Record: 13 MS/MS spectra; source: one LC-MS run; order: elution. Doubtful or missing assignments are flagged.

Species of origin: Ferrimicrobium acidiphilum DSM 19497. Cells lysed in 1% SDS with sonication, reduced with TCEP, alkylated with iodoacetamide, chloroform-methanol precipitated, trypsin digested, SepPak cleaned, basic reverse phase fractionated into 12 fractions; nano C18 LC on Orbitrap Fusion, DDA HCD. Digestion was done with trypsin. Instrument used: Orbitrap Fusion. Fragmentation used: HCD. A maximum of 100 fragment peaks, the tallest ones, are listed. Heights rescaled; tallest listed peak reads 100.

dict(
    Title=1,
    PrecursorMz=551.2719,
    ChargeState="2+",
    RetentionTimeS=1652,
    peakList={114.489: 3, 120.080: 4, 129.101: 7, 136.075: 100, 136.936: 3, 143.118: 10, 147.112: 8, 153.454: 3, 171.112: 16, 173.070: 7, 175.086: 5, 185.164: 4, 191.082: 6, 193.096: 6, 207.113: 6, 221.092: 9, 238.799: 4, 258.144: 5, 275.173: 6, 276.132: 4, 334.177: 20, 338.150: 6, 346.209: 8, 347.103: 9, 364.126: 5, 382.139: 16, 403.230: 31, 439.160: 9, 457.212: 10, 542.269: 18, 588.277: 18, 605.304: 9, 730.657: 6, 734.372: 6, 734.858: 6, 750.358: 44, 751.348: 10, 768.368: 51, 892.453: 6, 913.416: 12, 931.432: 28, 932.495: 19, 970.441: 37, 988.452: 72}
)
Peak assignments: 147.112 is y1 +K, 275.173 is y2 +Q, 346.209 is y3 +A, 403.230 is y4 +G, 768.368 is y6 +W(diox)F, 931.432 is y7 +Y, 988.452 is y8 +G, 171.112 is b2 +LG, 334.177 is b3 +Y, 129.101 is y1-H2O, 258.144 is y2-NH3, 751.348 is y6-NH3, 143.118 is a2, 542.269 is prec-H2O(2+), 193.096 is int GY-CO, 221.092 is int GY, 276.132 is int FGA, 382.139 is int YW(diox), 439.160 is int GYW(diox), 120.080 is immonium F, 136.075 is immonium Y
Rank 1: LGYW(diox)FGAQK
Certainty: probable, 90%
Alternatives: none in contention

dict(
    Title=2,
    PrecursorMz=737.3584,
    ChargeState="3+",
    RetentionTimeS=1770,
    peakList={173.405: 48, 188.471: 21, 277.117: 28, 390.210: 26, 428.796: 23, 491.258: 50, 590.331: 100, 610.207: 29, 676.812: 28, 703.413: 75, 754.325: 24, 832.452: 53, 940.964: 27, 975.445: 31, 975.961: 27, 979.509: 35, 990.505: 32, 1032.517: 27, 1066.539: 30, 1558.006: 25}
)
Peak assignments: 390.210 is y3 +SQR, 491.258 is y4 +T, 590.331 is y5 +V, 703.413 is y6 +I, 832.452 is y7 +E, 979.509 is y8 +F, 1066.539 is y9 +S, 940.964 is y16(2+), 990.505 is y17(2+) +V, 754.325 is b13(2+), 1032.517 is y18-NH3(2+), 277.117 is int FE
Rank 1: ETVDQNDKN(deam)VSFEIVTSQR
Certainty: outside chance, 35%
Alternatives: ETVDQ(deam)NDKNVSFEIVTSQR - outside chance, 30%; ETVDQN(deam)DKNVSFEIVTSQR - outside chance, 30%

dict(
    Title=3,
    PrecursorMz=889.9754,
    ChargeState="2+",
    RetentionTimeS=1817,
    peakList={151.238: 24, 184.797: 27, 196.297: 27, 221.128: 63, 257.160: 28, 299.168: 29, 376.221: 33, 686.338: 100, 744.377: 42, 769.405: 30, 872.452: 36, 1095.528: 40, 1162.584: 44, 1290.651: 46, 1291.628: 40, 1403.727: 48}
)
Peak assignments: 376.221 is y3 +TQK, 769.405 is y13(2+), 1290.651 is b11, 1403.727 is b12 +L, 257.160 is y2-H2O, 744.377 is b13-NH3(2+)
Rank 1: IQFDRPIAGYQ(deam)LTQK
Certainty: outside chance, 25%
Alternatives: IQ(deam)FDRPIAGYQLTQK - outside chance, 5%

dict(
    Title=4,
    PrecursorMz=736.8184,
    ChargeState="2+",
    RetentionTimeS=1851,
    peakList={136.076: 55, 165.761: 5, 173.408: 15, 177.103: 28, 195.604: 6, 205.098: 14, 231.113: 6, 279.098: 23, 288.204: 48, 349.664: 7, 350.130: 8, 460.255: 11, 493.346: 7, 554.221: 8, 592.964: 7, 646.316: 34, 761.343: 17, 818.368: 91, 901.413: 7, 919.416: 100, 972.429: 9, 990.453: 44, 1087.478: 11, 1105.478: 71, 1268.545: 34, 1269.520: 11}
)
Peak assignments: 288.204 is y2 +IR, 460.255 is y4 +GD, 646.316 is y6 +GQ(deam), 761.343 is y7 +D, 818.368 is y8 +G, 919.416 is y9 +T, 990.453 is y10 +A, 1105.478 is y11 +D, 1268.545 is y12 +Y, 205.098 is b2 +GF, 554.221 is b5 +YDA, 901.413 is y9-H2O, 1087.478 is y11-H2O, 177.103 is a2, 279.098 is int YD, 136.076 is immonium Y
Rank 1: GFYDATGDGQ(deam)GDIR
Certainty: probable, 95%
Alternatives: none in contention

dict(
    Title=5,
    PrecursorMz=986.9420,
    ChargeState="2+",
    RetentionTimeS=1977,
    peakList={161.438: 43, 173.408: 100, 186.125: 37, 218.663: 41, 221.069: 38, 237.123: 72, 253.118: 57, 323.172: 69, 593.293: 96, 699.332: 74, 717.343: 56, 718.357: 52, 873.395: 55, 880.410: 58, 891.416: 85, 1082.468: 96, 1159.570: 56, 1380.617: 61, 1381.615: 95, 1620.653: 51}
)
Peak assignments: 253.118 is y2 +YA, 593.293 is y6, 891.416 is y9 +PSN, 717.343 is b8, 880.410 is b9 +Y, 1082.468 is b11 +SD, 699.332 is b8-H2O
Rank 1: GSTISGDVYSDPSNPAATYA
Certainty: probable, 90%
Alternatives: none in contention

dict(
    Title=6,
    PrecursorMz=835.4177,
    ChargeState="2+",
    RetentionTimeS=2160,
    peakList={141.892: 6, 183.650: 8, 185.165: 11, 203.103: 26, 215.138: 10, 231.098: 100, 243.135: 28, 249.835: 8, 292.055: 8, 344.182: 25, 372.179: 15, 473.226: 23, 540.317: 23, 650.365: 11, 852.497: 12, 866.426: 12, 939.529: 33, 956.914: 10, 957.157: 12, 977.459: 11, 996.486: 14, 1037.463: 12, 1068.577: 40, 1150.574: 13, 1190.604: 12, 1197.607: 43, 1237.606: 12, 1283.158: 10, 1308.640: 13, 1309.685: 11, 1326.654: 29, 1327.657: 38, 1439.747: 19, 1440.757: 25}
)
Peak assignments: 540.317 is y5, 852.497 is y8 +AQL, 939.529 is y9 +S, 1068.577 is y10 +E, 1197.607 is y11 +E, 1326.654 is y12 +E, 1439.747 is y13 +L, 231.098 is b2 +TE, 344.182 is b3 +L, 473.226 is b4 +E, 1308.640 is y12-H2O, 203.103 is a2, 215.138 is int EL-CO, 243.135 is int EL, 372.179 is int ELE, 1327.657 is y12 iso1, 1440.757 is y13 iso1
Rank 1: TELEEESAQLHLSIA
Certainty: secure, 99%
Alternatives: none in contention

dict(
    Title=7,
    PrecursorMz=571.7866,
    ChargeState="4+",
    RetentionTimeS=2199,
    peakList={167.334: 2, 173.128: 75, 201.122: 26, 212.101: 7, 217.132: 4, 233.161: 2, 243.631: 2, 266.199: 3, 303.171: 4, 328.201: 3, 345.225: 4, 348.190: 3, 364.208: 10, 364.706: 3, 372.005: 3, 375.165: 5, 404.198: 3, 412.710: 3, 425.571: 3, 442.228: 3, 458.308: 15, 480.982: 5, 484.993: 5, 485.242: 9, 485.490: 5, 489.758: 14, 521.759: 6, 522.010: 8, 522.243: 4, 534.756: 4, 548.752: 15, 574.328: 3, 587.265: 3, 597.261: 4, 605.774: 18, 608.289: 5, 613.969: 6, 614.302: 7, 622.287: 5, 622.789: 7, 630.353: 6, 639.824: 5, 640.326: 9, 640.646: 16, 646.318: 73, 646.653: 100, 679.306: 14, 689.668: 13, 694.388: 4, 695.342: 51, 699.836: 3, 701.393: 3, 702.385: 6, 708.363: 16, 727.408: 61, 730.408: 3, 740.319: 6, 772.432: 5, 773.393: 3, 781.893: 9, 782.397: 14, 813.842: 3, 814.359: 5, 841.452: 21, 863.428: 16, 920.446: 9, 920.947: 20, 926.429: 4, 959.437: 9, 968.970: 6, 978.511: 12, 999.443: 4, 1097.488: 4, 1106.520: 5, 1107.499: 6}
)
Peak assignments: 345.225 is y3 +GIR, 458.308 is y4 +I, 630.353 is y6 +GD, 727.408 is y7 +P, 364.208 is y7(2+), 841.452 is y8 +N, 978.511 is y9 +H, 489.758 is y9(2+), 639.824 is y12(2+) +NSV, 708.363 is y13(2+) +H, 781.893 is y14(2+) +F, 863.428 is y15(2+) +Y, 920.446 is y16(2+) +N, 613.969 is y16(3+), 968.970 is y17(2+) +P, 646.318 is y17(3+), 484.993 is y17(4+), 695.342 is y18(3+) +F, 521.759 is y18(4+), 201.122 is b2 +SL, 348.190 is b3 +F, 328.201 is y3-NH3, 412.710 is y8-NH3(2+), 699.836 is y13-NH3(2+), 773.393 is y14-NH3(2+), 173.128 is a2, 212.101 is int PN, 375.165 is int PNY, 485.242 is y17(4+) iso1, 485.490 is y17(4+) iso2, 522.010 is y18(4+) iso1, 614.302 is y16(3+) iso1, 646.653 is y17(3+) iso1, 782.397 is y14(2+) iso1, 920.947 is y16(2+) iso1
Rank 1: SLFPNYFHNSVHNPGDIGIR
Certainty: secure, 99%
Alternatives: none in contention

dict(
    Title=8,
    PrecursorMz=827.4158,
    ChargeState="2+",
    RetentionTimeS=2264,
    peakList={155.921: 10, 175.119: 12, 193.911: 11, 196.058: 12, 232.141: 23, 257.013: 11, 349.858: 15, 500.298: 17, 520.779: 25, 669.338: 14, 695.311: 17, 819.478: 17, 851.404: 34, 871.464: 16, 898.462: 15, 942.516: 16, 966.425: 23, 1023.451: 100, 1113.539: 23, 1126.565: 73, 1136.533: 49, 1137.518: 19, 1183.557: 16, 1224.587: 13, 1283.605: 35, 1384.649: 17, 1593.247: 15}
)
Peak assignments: 175.119 is y1 +R, 232.141 is y2 +G, 695.311 is y6, 851.404 is y8 +GV, 966.425 is y9 +D, 1023.451 is y10 +G, 1136.533 is y11 +L, 1283.605 is y12 +F, 1384.649 is y13 +T
Rank 1: GIVTFLGDGVYQGN(deam)GR
Certainty: probable, 90%
Alternatives: GIVTFLGDGVYQ(deam)GNGR - outside chance, 5%

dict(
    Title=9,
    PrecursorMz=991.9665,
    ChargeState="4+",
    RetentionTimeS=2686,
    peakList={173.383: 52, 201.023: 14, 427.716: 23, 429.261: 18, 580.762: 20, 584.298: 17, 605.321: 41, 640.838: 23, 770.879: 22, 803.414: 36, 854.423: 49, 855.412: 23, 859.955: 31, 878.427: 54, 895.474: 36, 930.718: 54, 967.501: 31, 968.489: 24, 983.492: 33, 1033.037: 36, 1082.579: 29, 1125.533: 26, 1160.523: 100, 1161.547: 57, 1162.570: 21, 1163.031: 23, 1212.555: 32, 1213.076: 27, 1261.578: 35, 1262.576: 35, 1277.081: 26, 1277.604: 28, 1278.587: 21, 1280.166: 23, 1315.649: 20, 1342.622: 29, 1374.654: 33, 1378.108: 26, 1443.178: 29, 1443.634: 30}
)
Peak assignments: 1160.523 is y10, 580.762 is y10(2+), 1261.578 is y11 +T, 1374.654 is y12 +L, 1163.031 is y20(2+), 1212.555 is y21(2+) +V, 1277.081 is y22(2+) +E, 1342.622 is y23(2+) +M, 1378.108 is y24(2+) +A, 854.423 is b8, 427.716 is b8(2+), 967.501 is b9 +I, 605.321 is b11(2+) +LE, 640.838 is b12(2+) +A, 770.879 is b14(2+) +ME, 1262.576 is y11 iso1
Rank 1: IGHFAEAQILEAMEVDYIDESEVLTPADESYHVDK as its M+1 isotope
Certainty: probable, 90%
Alternatives: none in contention

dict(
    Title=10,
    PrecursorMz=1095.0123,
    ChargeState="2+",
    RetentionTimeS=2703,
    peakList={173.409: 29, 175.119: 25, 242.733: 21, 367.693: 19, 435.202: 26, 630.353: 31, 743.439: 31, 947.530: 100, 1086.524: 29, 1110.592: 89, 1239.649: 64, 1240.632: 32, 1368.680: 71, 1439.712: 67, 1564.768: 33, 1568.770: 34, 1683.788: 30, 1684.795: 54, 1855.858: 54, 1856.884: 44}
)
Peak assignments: 175.119 is y1 +R, 630.353 is y5, 743.439 is y6 +I, 947.530 is y8 +GF, 1110.592 is y9 +Y, 1239.649 is y10 +E, 1368.680 is y11 +Q(deam), 1439.712 is y12 +A, 1568.770 is y13 +E, 1683.788 is y14 +D, 1855.858 is y16 +TA, 435.202 is b3 +WFT, 1684.795 is y14 iso1
Rank 1: WFTADEAQ(deam)EYGFIDQVIR
Certainty: secure, 98%
Alternatives: none in contention

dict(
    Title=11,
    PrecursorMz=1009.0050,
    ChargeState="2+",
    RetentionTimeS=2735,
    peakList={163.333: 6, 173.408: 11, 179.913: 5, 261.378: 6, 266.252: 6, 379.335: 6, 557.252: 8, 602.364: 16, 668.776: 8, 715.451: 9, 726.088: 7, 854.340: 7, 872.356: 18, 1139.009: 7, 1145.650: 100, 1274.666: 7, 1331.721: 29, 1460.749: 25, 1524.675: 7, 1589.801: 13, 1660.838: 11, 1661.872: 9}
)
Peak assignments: 602.364 is y6, 715.451 is y7 +L, 1145.650 is y10 +PFW, 1274.666 is y11 +E, 1331.721 is y12 +G, 1460.749 is y13 +E, 1589.801 is y14 +Q(deam), 1660.838 is y15 +A, 557.252 is b6, 872.356 is b9 +EGE, 854.340 is b9-H2O
Rank 1: DLGAAQ(deam)EGEPFWLGSAVLR
Certainty: probable, 90%
Alternatives: none in contention

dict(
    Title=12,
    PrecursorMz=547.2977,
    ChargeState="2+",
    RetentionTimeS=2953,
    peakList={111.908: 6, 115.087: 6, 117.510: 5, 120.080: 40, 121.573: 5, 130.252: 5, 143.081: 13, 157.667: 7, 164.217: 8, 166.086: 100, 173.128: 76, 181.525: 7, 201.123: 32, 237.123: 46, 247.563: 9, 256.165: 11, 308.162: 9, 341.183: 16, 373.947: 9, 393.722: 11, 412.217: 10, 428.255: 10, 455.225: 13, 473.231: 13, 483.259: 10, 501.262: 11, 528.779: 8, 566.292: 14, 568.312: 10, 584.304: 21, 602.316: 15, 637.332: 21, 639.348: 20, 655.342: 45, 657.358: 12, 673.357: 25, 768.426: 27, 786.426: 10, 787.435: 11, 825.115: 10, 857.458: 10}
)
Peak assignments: 166.086 is y1 +F, 237.123 is y2 +A, 308.162 is y3 +A, 201.123 is b2 +SL, 501.262 is b6, 602.316 is b7 +T, 673.357 is b8 +A, 786.426 is b9 +I, 857.458 is b10 +A, 341.183 is b4-H2O, 412.217 is b5-H2O, 483.259 is b6-H2O, 584.304 is b7-H2O, 655.342 is b8-H2O, 768.426 is b9-H2O, 173.128 is a2, 115.087 is int AA-CO, 143.081 is int AA, 256.165 is int AIA, 120.080 is immonium F
Rank 1: SLSAAATAIAAF
Certainty: secure, 99%
Alternatives: none in contention

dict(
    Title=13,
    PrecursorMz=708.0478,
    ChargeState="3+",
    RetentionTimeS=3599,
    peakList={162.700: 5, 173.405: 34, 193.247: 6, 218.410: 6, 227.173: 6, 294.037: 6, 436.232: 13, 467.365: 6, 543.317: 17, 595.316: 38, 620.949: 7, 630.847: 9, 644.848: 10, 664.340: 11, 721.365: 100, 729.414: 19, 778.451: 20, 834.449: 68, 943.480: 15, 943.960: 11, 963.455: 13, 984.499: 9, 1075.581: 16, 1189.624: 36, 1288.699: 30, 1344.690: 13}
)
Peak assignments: 436.232 is y4, 664.340 is y6 +EV, 721.365 is y7 +G, 834.449 is y8 +I, 1344.690 is y13, 227.173 is b2 +LL, 778.451 is b7, 1075.581 is b10 +PAE, 1189.624 is b11 +N, 595.316 is b11(2+), 1288.699 is b12 +V, 644.848 is b12(2+)
Rank 1: LLESVHVPAENVIGEVGGFR
Certainty: probable, 90%
Alternatives: none in contention